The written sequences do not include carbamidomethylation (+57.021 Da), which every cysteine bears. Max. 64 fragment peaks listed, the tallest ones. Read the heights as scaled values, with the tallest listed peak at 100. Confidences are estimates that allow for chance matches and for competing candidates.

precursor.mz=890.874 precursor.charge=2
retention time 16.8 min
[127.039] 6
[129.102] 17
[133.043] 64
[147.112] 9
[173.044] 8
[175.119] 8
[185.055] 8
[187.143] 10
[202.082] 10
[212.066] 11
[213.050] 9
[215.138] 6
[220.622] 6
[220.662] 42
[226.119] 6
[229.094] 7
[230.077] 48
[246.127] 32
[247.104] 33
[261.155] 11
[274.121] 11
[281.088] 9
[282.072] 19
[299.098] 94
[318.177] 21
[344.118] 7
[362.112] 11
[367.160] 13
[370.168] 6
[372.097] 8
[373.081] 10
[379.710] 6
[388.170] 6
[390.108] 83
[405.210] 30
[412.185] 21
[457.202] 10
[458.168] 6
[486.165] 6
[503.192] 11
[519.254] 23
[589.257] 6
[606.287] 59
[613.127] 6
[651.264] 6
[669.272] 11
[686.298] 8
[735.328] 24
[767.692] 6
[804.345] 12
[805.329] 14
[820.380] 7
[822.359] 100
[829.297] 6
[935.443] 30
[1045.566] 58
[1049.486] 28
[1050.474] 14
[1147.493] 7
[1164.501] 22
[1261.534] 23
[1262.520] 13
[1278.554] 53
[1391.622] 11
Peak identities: {"y(1)-H2O+": 129.102, "Imm-C(cam)": 133.043, "y(1)+": 147.112, "a(2)+": 202.082, "b(2)-H2O+": 212.066, "b(2)-NH3+": 213.050, "b(2)+": 230.077, "int CI-CO": 246.127, "y(2)+": 261.155, "int CI": 274.121, "y(3)+": 318.177, "int NDN": 344.118, "a(3)+": 362.112, "b(3)-H2O+": 372.097, "b(3)-NH3+": 373.081, "b(3)+": 390.108, "y(4)+": 405.210, "int INDN": 457.202, "b(4)-NH3+": 486.165, "b(4)+": 503.192, "y(5)+": 519.254, "y(6)-NH3+": 589.257, "y(6)+": 606.287, "y(7)+": 735.328, "y(8)-H2O+": 804.345, "y(8)-NH3+": 805.329, "y(8)+": 822.359, "y(9)+": 935.443, "y(10)+": 1049.486, "y(11)-NH3+": 1147.493, "y(11)+": 1164.501, "y(12)-NH3+": 1261.534, "y(12)+": 1278.554}
Putative IDs:
  DNCINDNISESNSGNK - 99%
Elemental formula: C67H109N23O32S | Bonds covered: 14 of 15 | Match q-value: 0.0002 | Species: Plasmodium falciparum | Order not shown by the fragments: D1-N2

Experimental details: The sample comes from Plasmodium falciparum 3D7. Interaction partners of the Plasmodium falciparum RING-box protein Rbx1 were identified by Myc-Trap immunoprecipitation from parasites episomally expressing myc-tagged PfRbx1. Wild type D10 parasites processed the same way served as the control, with three experiments each. Experimental condition: treatment: Myc-Trap immunoprecipitation; extract: anti-Myc immunoprecipitate eluate. The protease here was trypsin. MS/MS on Q Exactive HF, fragmentation by HCD.